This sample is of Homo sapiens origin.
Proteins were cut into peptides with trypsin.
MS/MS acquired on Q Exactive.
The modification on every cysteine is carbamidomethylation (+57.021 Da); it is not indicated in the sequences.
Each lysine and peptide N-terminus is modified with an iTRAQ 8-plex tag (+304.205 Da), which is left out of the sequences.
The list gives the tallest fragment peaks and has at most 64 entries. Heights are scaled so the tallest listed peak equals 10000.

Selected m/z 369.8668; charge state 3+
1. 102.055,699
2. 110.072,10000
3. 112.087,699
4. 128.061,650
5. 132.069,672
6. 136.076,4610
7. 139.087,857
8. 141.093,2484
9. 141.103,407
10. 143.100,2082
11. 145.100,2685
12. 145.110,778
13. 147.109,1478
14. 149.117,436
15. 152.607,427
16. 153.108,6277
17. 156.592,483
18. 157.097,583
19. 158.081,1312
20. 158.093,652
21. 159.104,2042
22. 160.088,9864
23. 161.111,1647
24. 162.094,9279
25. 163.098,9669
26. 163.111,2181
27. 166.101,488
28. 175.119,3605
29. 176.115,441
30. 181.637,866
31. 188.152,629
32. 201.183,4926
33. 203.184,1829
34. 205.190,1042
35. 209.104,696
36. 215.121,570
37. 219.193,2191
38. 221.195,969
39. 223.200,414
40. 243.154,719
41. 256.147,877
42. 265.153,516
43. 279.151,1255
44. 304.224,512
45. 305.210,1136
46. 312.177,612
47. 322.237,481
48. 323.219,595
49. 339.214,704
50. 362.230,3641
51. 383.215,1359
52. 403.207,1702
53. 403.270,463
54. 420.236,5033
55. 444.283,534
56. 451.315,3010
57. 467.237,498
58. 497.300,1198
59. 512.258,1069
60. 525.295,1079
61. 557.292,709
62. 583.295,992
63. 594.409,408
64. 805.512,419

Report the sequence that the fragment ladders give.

For precursor m/z 369.8668 and charge 3+: neutral mass 1106.579 Da.

y ladder as read from the C-terminus, with water plus a proton (19.018) as the base:
y1 175.119: +156.101 = R
y2 312.177: +137.058 = H
y3 383.215: +71.038 = A
y4 512.258: +129.043 = E
y5 583.295: +71.037 = A
What is left from the last y ion to MH+: 524.29 = a gap (could be G + Y, after taking off the terminal +304.21, in either order)

The b series goes from the N-terminus, and its starting value is a proton (1.007):
b1 362.230: +361.223 = G with the terminal +304.21
b2 525.295: +163.065 = Y

The matching peptide is GYAEAHR; 1106.578 Da is its calculated mass.

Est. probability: 99%
What each peak is: y1 = 175.119, y2 = 312.177, y2++ = 156.592, y3 = 383.215, y4 = 512.258, y5 = 583.295, b1 = 362.230, b2 = 525.295, b6++ = 467.237, y1-NH3 = 158.093, a2 = 497.300, imm. E = 102.055, imm. H = 110.072, imm. R-NH3 = 112.087, imm. Y = 136.076, intact tag = 305.210